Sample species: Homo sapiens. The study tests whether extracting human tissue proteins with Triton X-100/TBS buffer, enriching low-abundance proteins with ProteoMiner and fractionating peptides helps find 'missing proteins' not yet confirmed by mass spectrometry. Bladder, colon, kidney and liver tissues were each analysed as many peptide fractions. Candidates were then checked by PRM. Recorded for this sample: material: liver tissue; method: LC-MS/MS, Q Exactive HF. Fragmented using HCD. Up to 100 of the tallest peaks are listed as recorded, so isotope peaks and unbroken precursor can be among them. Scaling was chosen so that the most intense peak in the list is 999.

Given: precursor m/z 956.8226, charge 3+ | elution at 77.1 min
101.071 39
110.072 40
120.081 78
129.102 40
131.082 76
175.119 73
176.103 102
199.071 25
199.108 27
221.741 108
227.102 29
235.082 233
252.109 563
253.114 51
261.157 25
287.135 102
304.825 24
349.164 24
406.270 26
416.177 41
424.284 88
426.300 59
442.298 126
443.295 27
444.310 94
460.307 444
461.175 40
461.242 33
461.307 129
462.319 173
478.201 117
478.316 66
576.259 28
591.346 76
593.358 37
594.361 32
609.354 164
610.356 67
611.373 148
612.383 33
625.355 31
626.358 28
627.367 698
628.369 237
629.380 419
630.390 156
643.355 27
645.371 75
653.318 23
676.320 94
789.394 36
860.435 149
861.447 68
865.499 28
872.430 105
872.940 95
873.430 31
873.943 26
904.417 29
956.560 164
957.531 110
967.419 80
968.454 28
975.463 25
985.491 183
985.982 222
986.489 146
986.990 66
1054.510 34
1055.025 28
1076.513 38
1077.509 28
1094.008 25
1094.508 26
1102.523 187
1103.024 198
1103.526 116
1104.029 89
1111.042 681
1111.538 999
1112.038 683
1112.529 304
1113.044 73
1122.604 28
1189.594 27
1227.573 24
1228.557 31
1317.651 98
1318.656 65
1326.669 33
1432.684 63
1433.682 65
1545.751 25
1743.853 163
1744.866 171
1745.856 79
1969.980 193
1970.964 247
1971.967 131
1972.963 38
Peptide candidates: {"YTLLRNHPEPTLDQLTDALGGNLC[Carbamidomethyl]R selected as M+1": "very likely, 90%"}
Elemental formula: C123H199N37O40S | Monoisotopic mass: 2866.4396 Da | Matched intensity: 44% | Backbone bonds with an ion: 13 of 24 | Organism: Homo sapiens | Order not fixed by the main ion series: Y1-R5, N6-H7, P8-E9, P10-T11, G20-C24
Explained peaks:
- Imm-Q, 101.071
- Imm-H, 110.072
- y1, 175.119
- NHPE internal, 478.201
- b5-H2O, 629.380
- b11-NH3^2, 653.318
- y6, 676.320
- y7, 789.394
- y8, 860.435
- y16^2, 872.430
- y9, 975.463
- y18^2, 985.491
- y10, 1076.513
- y10 13C, 1077.509
- y20-NH3^2, 1102.523
- y20-NH3^2 13C, 1103.024
- y20-NH3^2 13C2, 1103.526
- y20-NH3^2 13C3, 1104.029
- y20^2, 1111.042
- y20^2 13C, 1111.538
- y20^2 13C2, 1112.038
- y11, 1189.594
- y12, 1317.651
- y12 13C, 1318.656
- y13, 1432.684
- y13 13C, 1433.682
- y14, 1545.751
- y16, 1743.853
- y16 13C, 1744.866
- y16 13C2, 1745.856
- y18, 1969.980